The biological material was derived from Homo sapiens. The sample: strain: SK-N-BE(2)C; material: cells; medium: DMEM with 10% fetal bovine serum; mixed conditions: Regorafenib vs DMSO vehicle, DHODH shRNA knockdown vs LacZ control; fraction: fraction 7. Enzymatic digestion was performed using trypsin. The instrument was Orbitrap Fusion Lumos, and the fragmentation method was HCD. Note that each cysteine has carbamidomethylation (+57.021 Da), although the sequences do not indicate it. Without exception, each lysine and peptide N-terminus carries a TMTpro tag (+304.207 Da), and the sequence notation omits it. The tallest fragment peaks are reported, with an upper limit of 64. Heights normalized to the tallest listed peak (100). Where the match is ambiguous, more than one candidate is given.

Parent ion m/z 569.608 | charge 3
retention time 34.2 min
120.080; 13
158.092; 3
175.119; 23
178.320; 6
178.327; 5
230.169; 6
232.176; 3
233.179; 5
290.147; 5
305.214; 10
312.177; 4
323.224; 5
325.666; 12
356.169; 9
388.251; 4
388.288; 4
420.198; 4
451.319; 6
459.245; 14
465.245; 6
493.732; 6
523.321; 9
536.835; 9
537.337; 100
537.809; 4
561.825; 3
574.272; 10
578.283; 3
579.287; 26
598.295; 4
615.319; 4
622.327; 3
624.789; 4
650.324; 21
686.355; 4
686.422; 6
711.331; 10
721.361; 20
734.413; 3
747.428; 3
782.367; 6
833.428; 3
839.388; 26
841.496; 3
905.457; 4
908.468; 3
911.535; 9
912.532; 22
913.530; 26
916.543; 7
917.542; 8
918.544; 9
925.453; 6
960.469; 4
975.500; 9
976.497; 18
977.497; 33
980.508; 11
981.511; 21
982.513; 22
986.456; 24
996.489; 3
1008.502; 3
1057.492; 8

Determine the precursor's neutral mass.
1705.802 Da, which is the difference m/z − 1.00728 multiplied by 3.

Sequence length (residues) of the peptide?
Peptide length = 12 residues.

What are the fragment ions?
175.12: y1 +R
312.18: y2 +H
459.25: y3 +F
574.27: y4 +D
711.33: y5 +H
356.17: y5 2+
782.37: y6 +A
839.39: y7 +G
420.20: y7 2+
986.46: y8 +F
493.73: y8 2+
1057.49: y9 +A
465.25: b1 +C
579.29: b2 +N
650.32: b3 +A
721.36: b4 +A
925.45: b6 +FG
996.49: b7 +A
624.79: b9 2+ +HD
158.09: y1-NH3
622.33: a3
290.15: AAF internal
120.08: Imm-F
305.21: whole tag

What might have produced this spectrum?
CNAAFGAHDFHR
Posterior probability: 0.99

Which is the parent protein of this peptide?
E3 ubiquitin-protein ligase BRE1B (RNF40, O75150), residues 986 to 997.

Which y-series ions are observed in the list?
y1, y2, y3, y4, y5, y6, y7, y8 and y9.

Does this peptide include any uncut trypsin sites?
Zero missed sites.